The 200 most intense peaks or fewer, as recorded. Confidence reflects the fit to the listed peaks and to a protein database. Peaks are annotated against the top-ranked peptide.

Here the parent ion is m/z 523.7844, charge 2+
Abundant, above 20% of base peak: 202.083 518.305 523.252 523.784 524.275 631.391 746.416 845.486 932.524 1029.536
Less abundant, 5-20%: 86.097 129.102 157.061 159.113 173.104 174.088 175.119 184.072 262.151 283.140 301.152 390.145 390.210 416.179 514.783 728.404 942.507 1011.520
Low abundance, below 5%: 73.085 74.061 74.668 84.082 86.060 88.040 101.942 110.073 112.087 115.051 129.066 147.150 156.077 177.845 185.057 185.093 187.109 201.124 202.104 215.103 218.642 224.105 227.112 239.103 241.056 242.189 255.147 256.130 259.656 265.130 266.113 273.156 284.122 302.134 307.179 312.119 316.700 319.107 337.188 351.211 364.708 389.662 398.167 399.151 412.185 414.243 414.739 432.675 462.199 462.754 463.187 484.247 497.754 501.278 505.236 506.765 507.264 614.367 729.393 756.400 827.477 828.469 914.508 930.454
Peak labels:
mz,ion
175.119,y1 +R
262.151,y2 +S
390.210,y3 +Q
518.305,y4 +K
259.656,y4++
631.391,y5 +I
746.416,y6 +D
845.486,y7 +V
932.524,y8 +S
202.083,b2 +NS
301.152,b3 +V
416.179,b4 +D
501.278,y4-NH3
614.367,y5-NH3
728.404,y6-H2O
729.393,y6-NH3
364.708,y6-H2O++
827.477,y7-H2O
414.243,y7-H2O++
914.508,y8-H2O
184.072,b2-H2O
185.057,b2-NH3
283.140,b3-H2O
284.122,b3-NH3
398.167,b4-H2O
399.151,b4-NH3
174.088,a2
273.156,a3
514.783,precursor-H2O++
523.784,precursor++
159.113,internal SV-CO
187.109,internal SV
215.103,internal VD
242.189,internal IK
302.134,internal SVD
84.082,imm K-NH3
86.097,imm L/I
88.040,imm D
112.087,imm R-NH3
Best match: NSVDIKQSR (firm, 99%)
Mods: none; Elemental formula: C42H75N15O16; Calculated monoisotopic mass: 1045.5516 Da; Explained intensity: 71%; Bond coverage: 8 of 8; Order taken from the database: none

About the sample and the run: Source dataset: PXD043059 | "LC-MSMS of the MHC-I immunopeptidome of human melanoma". The analysed material came from Homo sapiens. These are peptides measured without any protease digest. Instrument = orbitrap.